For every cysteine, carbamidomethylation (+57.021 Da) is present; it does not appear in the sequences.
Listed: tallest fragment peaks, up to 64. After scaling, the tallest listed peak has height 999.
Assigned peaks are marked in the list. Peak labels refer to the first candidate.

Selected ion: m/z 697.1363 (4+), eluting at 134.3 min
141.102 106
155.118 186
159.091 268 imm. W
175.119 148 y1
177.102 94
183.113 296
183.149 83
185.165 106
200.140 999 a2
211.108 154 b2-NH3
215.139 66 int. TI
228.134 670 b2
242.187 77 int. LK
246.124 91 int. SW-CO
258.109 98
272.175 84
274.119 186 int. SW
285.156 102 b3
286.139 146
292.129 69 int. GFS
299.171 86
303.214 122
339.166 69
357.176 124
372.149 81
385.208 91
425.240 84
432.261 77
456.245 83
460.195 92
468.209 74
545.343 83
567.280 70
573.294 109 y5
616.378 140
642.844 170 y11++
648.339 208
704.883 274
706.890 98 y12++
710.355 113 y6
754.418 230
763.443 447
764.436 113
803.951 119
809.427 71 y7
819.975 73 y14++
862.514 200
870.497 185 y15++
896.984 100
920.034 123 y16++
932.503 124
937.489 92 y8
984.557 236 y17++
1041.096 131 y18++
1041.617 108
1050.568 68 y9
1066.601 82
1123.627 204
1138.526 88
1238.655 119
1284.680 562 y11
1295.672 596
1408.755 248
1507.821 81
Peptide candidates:
  NIGFSWIEVTILKPHLQVHATPER	99%
Matched intensity: 46%
Backbone bonds with an ion: 15 of 23
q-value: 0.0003
Protein: Inter alpha-trypsin inhibitor, heavy chain 4 (Itih4, F7EYF5)
Apparently also in the isolation window: LNAGEVVIGDGGFVFALEKR, 3+, precursor 697.71. Ions: 299.171 -> b3, 303.214 -> y2, 545.343 -> y4, 616.378 -> y5, 763.443 -> y6, 862.514 -> y7, 1066.601 -> y9, 1123.627 -> y10, 1238.655 -> y11, 1295.672 -> y12, 1408.755 -> y13, 1507.821 -> y14

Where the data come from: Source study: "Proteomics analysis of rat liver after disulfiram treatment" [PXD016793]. The sample was sourced from Rattus norvegicus. Sample conditions: strain: Sprague-Dawley; material: liver; treatment: disulfiram; dose: 100 mg/kg body weight; medium: standard diet; time: 12 weeks. Enzyme: trypsin. Instrument: Q Exactive, HCD.